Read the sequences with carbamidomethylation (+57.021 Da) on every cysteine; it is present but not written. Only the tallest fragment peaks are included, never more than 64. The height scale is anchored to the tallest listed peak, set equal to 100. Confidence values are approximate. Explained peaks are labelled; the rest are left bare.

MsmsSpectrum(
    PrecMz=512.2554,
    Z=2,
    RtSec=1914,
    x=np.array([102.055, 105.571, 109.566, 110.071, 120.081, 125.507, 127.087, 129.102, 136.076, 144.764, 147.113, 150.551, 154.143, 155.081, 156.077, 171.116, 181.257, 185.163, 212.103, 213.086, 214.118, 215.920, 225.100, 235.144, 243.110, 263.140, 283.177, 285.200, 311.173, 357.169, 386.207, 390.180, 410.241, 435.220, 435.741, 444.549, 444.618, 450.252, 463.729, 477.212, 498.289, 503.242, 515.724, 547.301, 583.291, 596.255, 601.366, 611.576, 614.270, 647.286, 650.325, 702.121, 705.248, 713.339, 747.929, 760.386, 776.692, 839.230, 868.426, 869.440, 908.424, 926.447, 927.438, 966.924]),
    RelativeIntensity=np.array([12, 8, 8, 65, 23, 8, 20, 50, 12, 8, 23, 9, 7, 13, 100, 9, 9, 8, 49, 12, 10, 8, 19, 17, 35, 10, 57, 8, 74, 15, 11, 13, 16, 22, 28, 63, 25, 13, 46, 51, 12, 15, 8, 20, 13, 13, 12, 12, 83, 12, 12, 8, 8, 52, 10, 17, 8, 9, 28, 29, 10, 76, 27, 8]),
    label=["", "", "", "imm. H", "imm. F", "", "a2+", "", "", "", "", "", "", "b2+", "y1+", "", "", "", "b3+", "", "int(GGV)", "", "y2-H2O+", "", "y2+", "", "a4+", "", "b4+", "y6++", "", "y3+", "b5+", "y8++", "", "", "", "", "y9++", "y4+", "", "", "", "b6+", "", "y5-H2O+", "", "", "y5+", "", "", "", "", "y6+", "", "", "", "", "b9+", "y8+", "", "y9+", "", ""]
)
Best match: PGGVVHSFSH
Reliability: secure
Runners-up: none close
Mods: none | Formula: C46H66N14O13 | Monoisotopic mass: 1022.4934 Da | Error: +2.8 ppm | Intensity explained: 62% | Measured neutral mass: 1022.496 Da

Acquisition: This one is from Homo sapiens. Frag. method: HCD.